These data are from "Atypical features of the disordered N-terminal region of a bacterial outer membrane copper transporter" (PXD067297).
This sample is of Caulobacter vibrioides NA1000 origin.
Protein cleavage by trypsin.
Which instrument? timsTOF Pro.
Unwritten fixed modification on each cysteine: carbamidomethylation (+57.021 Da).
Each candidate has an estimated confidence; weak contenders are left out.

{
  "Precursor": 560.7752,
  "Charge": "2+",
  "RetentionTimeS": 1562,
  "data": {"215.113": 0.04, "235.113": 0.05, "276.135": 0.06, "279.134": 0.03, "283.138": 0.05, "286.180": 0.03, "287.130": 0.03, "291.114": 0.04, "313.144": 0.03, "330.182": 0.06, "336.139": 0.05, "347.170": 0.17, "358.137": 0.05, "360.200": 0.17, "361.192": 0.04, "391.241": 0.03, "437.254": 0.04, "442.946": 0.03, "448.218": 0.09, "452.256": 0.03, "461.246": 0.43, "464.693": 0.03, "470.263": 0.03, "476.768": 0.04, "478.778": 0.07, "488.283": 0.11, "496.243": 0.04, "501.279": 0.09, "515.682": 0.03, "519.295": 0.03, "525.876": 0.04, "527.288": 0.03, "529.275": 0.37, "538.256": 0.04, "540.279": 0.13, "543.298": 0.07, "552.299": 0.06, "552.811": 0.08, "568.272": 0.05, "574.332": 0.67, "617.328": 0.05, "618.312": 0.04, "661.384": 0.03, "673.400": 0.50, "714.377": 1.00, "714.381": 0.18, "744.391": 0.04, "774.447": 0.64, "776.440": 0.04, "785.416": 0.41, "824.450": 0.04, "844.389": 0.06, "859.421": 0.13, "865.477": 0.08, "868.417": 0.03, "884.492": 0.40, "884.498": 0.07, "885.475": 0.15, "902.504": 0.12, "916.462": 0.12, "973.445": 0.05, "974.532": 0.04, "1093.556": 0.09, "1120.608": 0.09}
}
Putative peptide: GFMAPENNIK, probability 0.99
PTMs: none | Molecular formula: C49H77N13O15S | Mass error: -2.2 ppm | Share of listed intensity explained: 23% | Cleavages seen: 5 of 9 | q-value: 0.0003 | Taxon: Caulobacter vibrioides
Annotation:
- 336.14: b3+
- 358.14: int. ENN
- 488.28: y4+
- 568.27: int. PENNI
- 617.33: y5+
- 714.38: y6+
- 785.42: y7+
- 916.46: y8+
Likely interfering peptide: FAQTVLTGGAR (2+, m/z 560.81): b3+ 347.17, y4+ 360.20, b4+ 448.22, y5+ 461.25, y6+ 574.33, y7+ 673.40, y8+ 774.45, y9+ 902.50